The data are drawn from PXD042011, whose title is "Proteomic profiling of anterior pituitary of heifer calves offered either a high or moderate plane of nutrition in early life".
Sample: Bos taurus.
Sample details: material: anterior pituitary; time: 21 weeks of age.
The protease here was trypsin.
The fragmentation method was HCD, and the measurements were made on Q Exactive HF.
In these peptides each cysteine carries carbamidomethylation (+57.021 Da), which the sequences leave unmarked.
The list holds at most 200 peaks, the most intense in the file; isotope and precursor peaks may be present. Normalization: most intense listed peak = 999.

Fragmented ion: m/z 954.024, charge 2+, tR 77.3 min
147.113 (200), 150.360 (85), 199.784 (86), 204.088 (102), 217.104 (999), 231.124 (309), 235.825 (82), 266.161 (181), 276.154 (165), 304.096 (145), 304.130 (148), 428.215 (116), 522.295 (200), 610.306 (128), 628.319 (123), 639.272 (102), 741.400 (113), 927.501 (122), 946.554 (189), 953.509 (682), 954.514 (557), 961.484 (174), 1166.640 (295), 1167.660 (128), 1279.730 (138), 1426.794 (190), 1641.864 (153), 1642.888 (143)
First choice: KHSQFIGYPITLFVEK (prob. 0.99)
Modifications: none | Chemical formula: C92H139N21O23 | Calculated monoisotopic mass: 1906.0353 Da | Bond coverage: 8 of 15
Ion assignments:
y10 1166.640
y1 147.113
y4 522.295
y12 1426.794
y8 946.554
b2 266.161
b8 961.484
y2 276.154
y14 1641.864
y11 1279.730
b5-H2O 610.306
b5 628.319
b6 741.400